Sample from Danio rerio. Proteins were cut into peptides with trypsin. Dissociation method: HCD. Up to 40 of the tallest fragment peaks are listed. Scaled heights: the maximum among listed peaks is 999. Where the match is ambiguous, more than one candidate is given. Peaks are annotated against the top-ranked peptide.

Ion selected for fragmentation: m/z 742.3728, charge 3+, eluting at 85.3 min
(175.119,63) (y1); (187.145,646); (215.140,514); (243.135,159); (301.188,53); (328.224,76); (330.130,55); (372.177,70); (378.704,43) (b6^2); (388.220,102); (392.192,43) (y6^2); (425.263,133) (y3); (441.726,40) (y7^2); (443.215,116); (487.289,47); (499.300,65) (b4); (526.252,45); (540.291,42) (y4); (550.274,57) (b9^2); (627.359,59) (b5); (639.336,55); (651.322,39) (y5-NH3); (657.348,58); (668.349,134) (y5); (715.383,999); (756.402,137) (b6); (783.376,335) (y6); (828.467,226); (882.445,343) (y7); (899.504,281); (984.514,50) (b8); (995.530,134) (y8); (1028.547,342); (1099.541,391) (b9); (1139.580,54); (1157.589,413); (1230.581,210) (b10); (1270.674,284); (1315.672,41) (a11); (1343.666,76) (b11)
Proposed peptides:
1. TRLQQELDDMLVDQDHLR (0.99)
Precursor mass error: +2.7 ppm; Share of listed intensity explained: 35%; Protein: Myosin-9 isoform X1 (myh9b, A0AC58J082); Species: Danio rerio; Residues whose order the peaks leave open: T1-Q4, L7-D8, H16-L17